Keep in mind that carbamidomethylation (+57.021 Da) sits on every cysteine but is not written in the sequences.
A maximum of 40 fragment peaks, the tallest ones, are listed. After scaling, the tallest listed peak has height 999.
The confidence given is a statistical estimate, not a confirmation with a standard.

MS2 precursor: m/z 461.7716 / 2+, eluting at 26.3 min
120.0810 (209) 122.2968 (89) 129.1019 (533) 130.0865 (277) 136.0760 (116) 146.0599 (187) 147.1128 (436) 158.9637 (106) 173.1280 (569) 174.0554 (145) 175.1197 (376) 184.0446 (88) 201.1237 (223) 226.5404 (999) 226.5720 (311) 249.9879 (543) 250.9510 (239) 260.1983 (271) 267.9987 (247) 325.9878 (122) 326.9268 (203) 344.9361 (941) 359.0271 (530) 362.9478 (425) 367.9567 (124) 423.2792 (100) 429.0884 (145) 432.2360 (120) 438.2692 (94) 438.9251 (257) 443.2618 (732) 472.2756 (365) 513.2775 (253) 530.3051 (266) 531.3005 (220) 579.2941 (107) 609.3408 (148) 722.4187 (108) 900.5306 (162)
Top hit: SILHPDLK (0.99)
Elemental formula: C42H71N11O12 | Mass error: +0.3 ppm | Stretches of unproven order: S1-I2, P5-D6
Peak labels:
y1 147.1128
y2 260.1983
y4 472.2756
y5 609.3408
y6 722.4187
b2 201.1237
y1-18 129.1019
y1-17 130.0865
b5-18 530.3051
a2 173.1280

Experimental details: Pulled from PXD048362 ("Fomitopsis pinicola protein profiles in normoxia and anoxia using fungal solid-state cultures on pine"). Sample source (organism): Fomitopsis pinicola. Protease: trypsin. The instrument used was Orbitrap Exploris 480.